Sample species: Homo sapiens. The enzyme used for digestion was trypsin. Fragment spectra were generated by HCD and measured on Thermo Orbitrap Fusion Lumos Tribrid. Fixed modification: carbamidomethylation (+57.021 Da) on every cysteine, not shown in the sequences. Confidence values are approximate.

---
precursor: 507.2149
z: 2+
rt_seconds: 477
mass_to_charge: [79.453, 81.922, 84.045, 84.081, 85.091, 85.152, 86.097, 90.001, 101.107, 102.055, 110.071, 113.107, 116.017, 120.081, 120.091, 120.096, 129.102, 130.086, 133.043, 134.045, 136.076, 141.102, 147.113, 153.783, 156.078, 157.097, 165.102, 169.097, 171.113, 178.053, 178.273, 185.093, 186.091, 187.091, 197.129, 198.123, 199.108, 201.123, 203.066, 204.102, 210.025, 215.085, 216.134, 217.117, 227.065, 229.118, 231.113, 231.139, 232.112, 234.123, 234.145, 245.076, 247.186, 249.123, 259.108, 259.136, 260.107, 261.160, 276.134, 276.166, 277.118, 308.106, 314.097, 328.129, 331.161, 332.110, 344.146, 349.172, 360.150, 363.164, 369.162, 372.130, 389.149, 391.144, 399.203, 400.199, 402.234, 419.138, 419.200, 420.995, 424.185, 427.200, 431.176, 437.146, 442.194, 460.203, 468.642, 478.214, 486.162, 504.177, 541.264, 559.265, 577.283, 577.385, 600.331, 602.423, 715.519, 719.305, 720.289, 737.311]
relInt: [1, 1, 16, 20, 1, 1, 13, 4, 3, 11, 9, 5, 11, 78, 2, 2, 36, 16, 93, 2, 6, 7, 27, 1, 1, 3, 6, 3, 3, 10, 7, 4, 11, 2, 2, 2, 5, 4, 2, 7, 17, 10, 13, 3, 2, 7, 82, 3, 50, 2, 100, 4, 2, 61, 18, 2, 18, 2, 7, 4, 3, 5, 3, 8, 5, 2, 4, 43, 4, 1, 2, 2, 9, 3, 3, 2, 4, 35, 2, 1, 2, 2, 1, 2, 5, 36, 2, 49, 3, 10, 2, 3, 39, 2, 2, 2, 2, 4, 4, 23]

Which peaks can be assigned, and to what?
y2 = 234.145, C(cam) immonium = 133.043, F immonium = 120.081, a2 = 249.123, int(CV-CO) = 232.112, y4 = 478.214, y3 = 349.172, y5 = 577.283, y1-H2O = 129.102, y4-H2O = 460.203, b3-H2O = 419.138, y1 = 147.113, y6 = 737.311, K-NH3 immonium = 84.081, b2-H2O = 259.108, int(CV) = 260.107, E-H2O immonium = 84.045, y1-NH3 = 130.086, y2-H2O = 216.134, a1 = 102.055, int(CVED) = 504.177, int(CVE) = 389.149, int(VE) = 229.118, y3-H2O = 331.161, int(FC) = 308.106, int(ED) = 245.076, int(VED) = 344.146, int(VE-CO) = 201.123, y6-NH3 = 720.289, y6-H2O = 719.305, K immonium = 101.107, int(EDS-H2O) = 314.097, b2 = 277.118, y2-NH3 = 217.117, y6++ = 369.162, int(ED-H2O) = 227.065, C(cam) immonium isotope = 134.045, int(DS) = 203.066, b3 = 437.146, int(EDS) = 332.110, int(VEDS) = 431.176

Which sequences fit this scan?
  EFCVEDSK | 99%

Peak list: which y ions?
y1, y2, y3, y4, y5 and y6.

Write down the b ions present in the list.
b2 and b3.

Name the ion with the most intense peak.
m/z 234.145 is y2: the last 2 residues (SK), charge 1+.

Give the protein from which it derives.
Prostaglandin E synthase 3 (PTGES3, Q15185), residues 18 to 25.